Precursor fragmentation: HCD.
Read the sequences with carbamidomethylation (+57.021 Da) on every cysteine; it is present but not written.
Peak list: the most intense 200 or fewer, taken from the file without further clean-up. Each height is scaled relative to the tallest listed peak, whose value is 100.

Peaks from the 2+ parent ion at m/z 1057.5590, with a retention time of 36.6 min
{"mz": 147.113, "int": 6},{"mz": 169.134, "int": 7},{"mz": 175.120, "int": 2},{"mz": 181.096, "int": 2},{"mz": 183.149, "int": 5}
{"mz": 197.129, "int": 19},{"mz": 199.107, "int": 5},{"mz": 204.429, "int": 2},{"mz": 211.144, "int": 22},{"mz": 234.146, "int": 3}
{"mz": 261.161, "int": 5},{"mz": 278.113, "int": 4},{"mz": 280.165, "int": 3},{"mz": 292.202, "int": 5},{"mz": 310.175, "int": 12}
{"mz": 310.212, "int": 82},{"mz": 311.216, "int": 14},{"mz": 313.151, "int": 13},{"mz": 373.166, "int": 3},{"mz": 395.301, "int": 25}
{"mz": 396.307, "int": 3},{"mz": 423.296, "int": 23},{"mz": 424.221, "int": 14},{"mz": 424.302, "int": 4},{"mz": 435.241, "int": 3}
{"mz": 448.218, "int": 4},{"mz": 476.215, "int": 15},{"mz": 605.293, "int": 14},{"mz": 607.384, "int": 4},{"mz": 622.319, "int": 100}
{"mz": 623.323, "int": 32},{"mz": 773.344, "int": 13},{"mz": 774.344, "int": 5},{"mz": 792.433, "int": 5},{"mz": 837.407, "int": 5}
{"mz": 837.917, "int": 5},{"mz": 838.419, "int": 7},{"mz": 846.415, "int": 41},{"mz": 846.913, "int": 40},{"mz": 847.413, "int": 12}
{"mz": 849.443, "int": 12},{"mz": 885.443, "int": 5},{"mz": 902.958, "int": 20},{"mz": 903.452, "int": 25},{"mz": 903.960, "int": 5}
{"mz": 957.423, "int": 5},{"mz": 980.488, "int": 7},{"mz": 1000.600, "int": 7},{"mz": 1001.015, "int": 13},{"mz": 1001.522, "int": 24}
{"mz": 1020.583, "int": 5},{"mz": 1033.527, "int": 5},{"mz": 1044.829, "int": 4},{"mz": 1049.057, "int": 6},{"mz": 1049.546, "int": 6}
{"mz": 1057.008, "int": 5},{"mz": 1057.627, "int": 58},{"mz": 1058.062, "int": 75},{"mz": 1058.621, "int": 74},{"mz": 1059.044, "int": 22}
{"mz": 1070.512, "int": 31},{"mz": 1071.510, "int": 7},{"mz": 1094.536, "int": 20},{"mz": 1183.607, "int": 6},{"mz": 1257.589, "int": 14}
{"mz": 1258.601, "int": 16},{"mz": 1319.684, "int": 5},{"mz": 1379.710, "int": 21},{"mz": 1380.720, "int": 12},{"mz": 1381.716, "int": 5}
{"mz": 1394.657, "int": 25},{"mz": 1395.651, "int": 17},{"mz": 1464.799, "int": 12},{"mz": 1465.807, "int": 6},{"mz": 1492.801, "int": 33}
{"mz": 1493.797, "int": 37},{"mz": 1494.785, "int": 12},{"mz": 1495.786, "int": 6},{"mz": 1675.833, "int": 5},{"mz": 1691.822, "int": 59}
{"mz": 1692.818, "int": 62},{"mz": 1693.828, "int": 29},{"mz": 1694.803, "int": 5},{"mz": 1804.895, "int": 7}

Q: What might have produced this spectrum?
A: {"IPVLPTVHYNMGGIPTNYK": "99%"}

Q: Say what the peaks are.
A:
- y5, 622.319
- b3, 310.212
- y15 isotope, 1692.818
- y15, 1691.822
- y15++, 846.415
- y15++ isotope, 846.913
- b14 isotope, 1493.797
- b14, 1492.801
- y5 isotope, 623.323
- y15 2nd isotope, 1693.828
- y12, 1394.657
- a4, 395.301
- y18++ isotope, 1001.522
- b4, 423.296
- b2, 211.144
- b13, 1379.710
- y10, 1094.536
- int(PV), 197.129
- y12 isotope, 1395.651
- y11 isotope, 1258.601
- int(PTNY), 476.215
- y11, 1257.589
- y5-NH3, 605.293
- y3, 424.221
- b3 isotope, 311.216
- int(PTN), 313.151
- y18++, 1001.015
- y2, 310.175
- a14, 1464.799
- y15++ 2nd isotope, 847.413
- b13 isotope, 1380.720
- y8, 849.443
- int(PV-CO), 169.134
- y9, 980.488
- y16, 1804.895
- parent-NH3++, 1049.057
- y1, 147.113
- a14 isotope, 1465.807
- b9, 1020.583
- b13 2nd isotope, 1381.716
- y7, 792.433
- a2, 183.149
- b3-H2O, 292.202
- int(PT), 199.107
- y15-H2O++, 837.407
- int(PVLPTV), 607.384
- b4 isotope, 424.302
- int(YN), 278.113
- a4 isotope, 396.307
- int(PT-H2O), 181.096

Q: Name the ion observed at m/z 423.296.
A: The annotation at m/z 423.296 is b4, which stands for the first 4 residues (IPVL), charge 1+.

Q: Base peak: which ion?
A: The peak at m/z 622.319 comes from y5, that is, the last 5 residues (PTNYK), charge 1+.

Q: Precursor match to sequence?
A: We calculate m/z 1057.5588, so the error is +0.2 ppm.